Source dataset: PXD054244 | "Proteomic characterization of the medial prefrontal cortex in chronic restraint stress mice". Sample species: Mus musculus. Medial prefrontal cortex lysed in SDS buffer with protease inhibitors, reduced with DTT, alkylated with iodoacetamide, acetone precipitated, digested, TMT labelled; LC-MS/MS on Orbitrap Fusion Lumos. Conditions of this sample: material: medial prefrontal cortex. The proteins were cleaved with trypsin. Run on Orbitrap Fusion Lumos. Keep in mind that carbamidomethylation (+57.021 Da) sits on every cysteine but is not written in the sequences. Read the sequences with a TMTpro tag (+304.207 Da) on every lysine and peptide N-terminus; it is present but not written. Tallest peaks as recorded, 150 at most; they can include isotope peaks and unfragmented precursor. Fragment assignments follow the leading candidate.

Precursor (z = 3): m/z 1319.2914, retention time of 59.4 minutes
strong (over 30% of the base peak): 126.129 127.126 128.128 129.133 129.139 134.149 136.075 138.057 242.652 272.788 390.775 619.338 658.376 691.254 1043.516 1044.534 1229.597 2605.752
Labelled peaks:
126.129: reporter ion
127.126: reporter ion
128.128: reporter ion
129.133: reporter ion
129.139: reporter ion
134.149: reporter ion
136.075: imm Y
619.338: b3
658.376: y5
691.254: internal PDESFD
1043.516: b6
1229.597: b7
Likeliest peptide: AQDFYNWPDESFDEMDSTLAVQQYIQQNIR (confidence 0.60)
Measured neutral mass: 3954.852 Da